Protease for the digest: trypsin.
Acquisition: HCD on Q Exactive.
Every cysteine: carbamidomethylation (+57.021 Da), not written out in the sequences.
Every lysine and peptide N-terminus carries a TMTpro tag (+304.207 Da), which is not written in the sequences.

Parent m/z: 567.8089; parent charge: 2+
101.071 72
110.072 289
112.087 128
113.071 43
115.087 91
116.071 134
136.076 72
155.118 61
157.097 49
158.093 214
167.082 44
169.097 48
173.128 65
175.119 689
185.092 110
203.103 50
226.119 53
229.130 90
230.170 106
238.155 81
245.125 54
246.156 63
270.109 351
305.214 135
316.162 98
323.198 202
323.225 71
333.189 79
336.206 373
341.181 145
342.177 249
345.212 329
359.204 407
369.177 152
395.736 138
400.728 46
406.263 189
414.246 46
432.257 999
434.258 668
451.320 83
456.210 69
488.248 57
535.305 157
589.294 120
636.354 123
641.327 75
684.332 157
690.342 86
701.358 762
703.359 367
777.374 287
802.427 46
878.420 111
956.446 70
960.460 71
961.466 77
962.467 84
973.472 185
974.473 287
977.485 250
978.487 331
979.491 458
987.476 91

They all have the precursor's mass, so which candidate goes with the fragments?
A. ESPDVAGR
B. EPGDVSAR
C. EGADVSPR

Option B.

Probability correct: 99%
Ion assignments: immonium R-17 (112.087), y1-17 (158.093), y1 (175.119), y2-17 (229.130), y2 (246.156), internal PGD (270.109), tag ion (305.214), y3-17 (316.162), y3 (333.189), y7-18(2+) (342.177), internal PGDV (369.177), a1 (406.263), y4-18 (414.246), y4 (432.257), b1 (434.258), internal PGDVS (456.210), y7-17 (684.332), y7 (701.358), b4 (703.359), b5 (802.427)